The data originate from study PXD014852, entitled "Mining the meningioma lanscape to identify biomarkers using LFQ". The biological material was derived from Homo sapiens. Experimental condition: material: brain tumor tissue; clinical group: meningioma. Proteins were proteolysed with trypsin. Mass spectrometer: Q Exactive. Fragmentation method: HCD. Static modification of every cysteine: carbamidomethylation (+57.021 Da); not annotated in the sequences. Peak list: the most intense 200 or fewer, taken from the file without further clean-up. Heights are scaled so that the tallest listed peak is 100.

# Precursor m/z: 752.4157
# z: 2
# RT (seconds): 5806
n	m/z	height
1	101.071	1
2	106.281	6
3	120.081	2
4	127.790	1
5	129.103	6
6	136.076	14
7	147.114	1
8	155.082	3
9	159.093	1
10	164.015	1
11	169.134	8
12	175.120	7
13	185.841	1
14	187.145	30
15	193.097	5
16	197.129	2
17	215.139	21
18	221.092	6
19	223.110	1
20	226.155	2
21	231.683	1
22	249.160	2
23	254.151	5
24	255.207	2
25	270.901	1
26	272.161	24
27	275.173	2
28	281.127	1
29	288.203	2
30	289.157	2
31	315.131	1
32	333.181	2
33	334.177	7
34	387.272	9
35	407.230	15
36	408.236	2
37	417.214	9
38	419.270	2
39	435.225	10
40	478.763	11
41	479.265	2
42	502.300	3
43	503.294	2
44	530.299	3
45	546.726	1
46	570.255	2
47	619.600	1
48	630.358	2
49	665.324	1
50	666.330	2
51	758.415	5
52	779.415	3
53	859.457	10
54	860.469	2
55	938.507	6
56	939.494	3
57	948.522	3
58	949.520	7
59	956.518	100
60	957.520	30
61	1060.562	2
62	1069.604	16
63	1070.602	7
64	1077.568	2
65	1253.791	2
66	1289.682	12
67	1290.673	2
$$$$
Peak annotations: 956.518 (y8), 957.520 (y8 isotope), 187.145 (a2), 272.161 (b3), 215.139 (b2), 1069.604 (y9), 407.230 (a4), 136.076 (Imm-Y), 1289.682 (y11), 478.763 (y8 2+), 435.225 (b4), 859.457 (y7), 417.214 (b4-H2O), 387.272 (y3), 1070.602 (y9 isotope), 334.177 (int(LGY)), 175.120 (y1), 221.092 (int(GY)), 938.507 (y8-H2O), 193.097 (int(GY-CO)), 254.151 (b3-H2O), 758.415 (y6), 502.300 (y4), 939.494 (y8-NH3), 530.299 (b5-H2O), 197.129 (b2-H2O), 570.255 (int(PTQQD)), 479.265 (y8 2+ isotope), 630.358 (y5), 288.203 (y2), 408.236 (a4 isotope), 101.071 (Imm-Q)
Possible sequences:
#1 TLGYLPTQQDVLR, probability 99%
Error: +5.0 ppm | Backbone bonds with an ion: 11 of 12 | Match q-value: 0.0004 | Protein match: Guanine nucleotide-binding protein subunit alpha-11 (GNA11, P29992) | Protein positions: 169-181 | Taxon: Homo sapiens | Observed mass: 1502.817 Da | Termini: one end was not made by the enzyme